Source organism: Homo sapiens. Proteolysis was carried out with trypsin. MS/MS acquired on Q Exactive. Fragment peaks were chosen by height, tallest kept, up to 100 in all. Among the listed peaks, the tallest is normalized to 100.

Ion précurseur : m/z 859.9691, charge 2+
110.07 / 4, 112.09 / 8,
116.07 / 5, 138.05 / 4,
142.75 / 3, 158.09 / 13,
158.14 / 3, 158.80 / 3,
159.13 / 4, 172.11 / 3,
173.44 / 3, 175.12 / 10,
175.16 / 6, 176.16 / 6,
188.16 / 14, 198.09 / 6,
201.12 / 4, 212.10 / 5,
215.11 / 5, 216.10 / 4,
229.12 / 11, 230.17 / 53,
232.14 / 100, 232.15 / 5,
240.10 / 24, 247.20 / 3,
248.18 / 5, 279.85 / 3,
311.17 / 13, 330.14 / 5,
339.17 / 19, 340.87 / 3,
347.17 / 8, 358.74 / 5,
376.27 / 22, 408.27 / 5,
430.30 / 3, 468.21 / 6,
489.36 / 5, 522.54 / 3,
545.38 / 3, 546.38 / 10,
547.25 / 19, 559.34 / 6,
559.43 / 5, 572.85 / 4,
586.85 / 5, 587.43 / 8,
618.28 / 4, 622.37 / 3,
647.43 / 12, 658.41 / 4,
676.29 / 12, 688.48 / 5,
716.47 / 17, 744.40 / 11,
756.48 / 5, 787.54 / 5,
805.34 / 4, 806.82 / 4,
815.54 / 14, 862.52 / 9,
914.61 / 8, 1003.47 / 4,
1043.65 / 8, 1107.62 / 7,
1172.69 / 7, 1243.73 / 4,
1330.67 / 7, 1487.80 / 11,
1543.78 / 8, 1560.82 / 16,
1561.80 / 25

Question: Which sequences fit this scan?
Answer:
  [TMT6plex]-K[TMT6plex]EVVEEAEN[Deamidated]GR	near certain, 99%

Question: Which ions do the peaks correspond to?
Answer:
ion	m/z
imm R-NH3	112.09
y(1)-NH3	158.09
y(1)	175.12
internal-EV-CO	201.12
y(2)-NH3	215.11
internal-EV	229.12
whole tag	230.17
y(2)	232.14
y(3)-NH3	330.14
y(3)	347.17
y(5)	547.25
a(1)	559.43
b(6) 2+	586.85
b(1)	587.43
b(7) 2+	622.37
y(6)	676.29
a(2)	688.48
b(2)	716.47
b(9) 2+	744.40
a(3)	787.54
y(7)	805.34
b(3)	815.54
b(4)	914.61
y(9)	1003.47
b(5)	1043.65
b(6)	1172.69
b(7)	1243.73
b(9)	1487.80

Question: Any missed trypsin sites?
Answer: 1, on the C-terminal side of K1.

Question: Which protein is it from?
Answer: Prothymosin alpha (PTMA, P06454), residues 21 to 31.